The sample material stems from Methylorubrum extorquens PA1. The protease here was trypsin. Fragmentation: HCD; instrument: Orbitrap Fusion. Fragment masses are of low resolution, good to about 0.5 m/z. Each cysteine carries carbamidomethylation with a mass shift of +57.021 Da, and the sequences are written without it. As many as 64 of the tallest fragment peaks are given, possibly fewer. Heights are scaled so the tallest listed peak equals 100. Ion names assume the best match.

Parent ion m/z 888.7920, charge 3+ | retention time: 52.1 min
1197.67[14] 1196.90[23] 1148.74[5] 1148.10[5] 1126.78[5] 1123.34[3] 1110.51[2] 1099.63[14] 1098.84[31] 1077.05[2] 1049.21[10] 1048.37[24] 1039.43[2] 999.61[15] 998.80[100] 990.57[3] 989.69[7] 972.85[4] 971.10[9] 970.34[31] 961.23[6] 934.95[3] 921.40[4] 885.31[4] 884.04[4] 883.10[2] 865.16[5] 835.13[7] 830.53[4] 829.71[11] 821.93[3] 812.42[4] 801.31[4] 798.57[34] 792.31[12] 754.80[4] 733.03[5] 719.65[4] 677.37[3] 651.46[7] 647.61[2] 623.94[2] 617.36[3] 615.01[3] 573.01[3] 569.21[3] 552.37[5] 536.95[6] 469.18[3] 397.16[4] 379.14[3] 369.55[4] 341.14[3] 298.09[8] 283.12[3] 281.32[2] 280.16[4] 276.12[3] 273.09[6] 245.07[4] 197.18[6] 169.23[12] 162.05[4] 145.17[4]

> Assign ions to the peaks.
  276.12 y2
  829.71 y17²⁺
  865.16 y18²⁺
  921.40 y19²⁺
  970.34 y20²⁺
  998.80 y21²⁺
  1048.37 y22²⁺
  1098.84 y23²⁺
  1148.10 y24²⁺
  1196.90 y25²⁺
  798.57 y25³⁺
  145.17 b2
  273.09 b3
  469.18 b5
  552.37 b6-H2O
  245.07 a3

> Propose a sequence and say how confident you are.
SGQPVTVGPLAGTGQGADATRGPALEEK
Certainty: very strong
Not ruled out: nothing close

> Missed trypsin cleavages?
Yes, 1: after R21.

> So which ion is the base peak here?
m/z 998.80 is due to y21²⁺, that is, the last 21 residues (GPLAGTGQGADATRGPALEEK), charge 2+.

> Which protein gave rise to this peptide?
Putative oxidoreductase (Tat pathway signal) (TK0001_2478, A0A2N9APL4), residues 408 to 435.